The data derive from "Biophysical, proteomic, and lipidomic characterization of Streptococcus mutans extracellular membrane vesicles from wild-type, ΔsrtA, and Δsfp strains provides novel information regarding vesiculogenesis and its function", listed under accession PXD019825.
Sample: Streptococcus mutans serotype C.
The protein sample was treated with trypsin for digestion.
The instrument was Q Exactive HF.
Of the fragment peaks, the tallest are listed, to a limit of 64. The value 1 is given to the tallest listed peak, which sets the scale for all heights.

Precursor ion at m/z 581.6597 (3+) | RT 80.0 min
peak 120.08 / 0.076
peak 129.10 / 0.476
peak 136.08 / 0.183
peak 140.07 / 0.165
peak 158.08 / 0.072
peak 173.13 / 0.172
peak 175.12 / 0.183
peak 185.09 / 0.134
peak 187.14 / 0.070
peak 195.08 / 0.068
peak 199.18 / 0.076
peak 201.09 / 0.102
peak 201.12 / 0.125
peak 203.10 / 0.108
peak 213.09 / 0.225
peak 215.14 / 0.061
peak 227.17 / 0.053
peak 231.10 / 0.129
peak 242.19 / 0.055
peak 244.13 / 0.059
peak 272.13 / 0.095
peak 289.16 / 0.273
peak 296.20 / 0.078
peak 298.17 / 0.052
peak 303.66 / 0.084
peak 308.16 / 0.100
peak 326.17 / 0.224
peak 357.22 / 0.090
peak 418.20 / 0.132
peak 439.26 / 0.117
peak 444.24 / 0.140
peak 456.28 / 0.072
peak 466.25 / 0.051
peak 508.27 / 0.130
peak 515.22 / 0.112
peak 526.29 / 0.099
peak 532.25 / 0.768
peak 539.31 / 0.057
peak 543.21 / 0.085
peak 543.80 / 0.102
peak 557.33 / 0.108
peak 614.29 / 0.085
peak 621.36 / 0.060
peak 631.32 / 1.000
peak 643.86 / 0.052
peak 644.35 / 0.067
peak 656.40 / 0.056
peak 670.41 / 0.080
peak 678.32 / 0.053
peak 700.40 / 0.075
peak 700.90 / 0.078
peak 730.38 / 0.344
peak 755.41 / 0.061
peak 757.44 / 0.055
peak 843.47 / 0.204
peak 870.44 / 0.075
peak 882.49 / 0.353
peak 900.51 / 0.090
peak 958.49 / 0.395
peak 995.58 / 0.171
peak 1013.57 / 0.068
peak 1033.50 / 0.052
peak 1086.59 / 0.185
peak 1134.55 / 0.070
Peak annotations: 631.32 is y5+ | 532.25 is y4+ | 958.49 is y8+ | 882.49 is b8-H2O+ | 730.38 is y6+ | 289.16 is y2+ | 213.09 is b2-H2O+ | 326.17 is b3-H2O+ | 843.47 is y7+ | 1086.59 is y9+ | 175.12 is y1+ | 173.13 is LS-CO internal | 995.58 is b9-H2O+ | 444.24 is SIKD internal | 418.20 is y3+ | 231.10 is b2+ | 201.12 is LS internal | 439.26 is b4-H2O+ | 515.22 is y4-NH3+ | 203.10 is a2+ | 543.80 is y9++ | 526.29 is b5-H2O+ | 272.13 is y2-NH3+ | 357.22 is IKD internal | 614.29 is y5-NH3+ | 700.90 is y12++ isotope | 199.18 is IL-CO internal | 700.40 is y12++ | 456.28 is KDLV internal | 187.14 is TI-CO internal | 644.35 is y11++ isotope | 215.14 is TI internal | 244.13 is KD internal | 242.19 is IK internal | 227.17 is IL internal | 643.86 is y11++
Matches:
1. ETILSIKDLVVNENR | 99%
Modifications: none
Molecular formula: C75H131N21O26
Calculated mass: 1741.9574 Da
Explained intensity: 70%
Bond coverage: 12 of 14
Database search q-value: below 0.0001
Species: Streptococcus mutans
Measured neutral mass: 1741.957 Da
Stretches of unproven order: E1-T2, S5-I6